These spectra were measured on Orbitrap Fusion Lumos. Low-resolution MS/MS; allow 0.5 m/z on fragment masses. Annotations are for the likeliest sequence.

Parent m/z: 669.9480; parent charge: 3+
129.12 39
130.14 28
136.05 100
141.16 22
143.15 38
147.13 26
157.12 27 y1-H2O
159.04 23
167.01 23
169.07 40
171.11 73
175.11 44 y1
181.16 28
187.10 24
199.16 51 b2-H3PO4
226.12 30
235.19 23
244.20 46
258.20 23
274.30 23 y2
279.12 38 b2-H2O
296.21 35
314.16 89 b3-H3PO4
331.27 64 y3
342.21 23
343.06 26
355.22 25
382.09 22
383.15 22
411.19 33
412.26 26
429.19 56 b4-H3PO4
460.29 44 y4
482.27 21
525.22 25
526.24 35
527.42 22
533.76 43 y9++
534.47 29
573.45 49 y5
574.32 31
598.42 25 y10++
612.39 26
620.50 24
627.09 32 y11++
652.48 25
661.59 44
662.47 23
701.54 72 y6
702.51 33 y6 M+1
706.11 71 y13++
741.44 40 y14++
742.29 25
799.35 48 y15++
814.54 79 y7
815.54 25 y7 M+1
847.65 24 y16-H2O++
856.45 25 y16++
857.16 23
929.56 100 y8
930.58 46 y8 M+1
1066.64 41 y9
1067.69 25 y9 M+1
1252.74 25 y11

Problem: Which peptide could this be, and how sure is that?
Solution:
1. S[Phospho]EDDAASGEHDIQIEGVR [98%]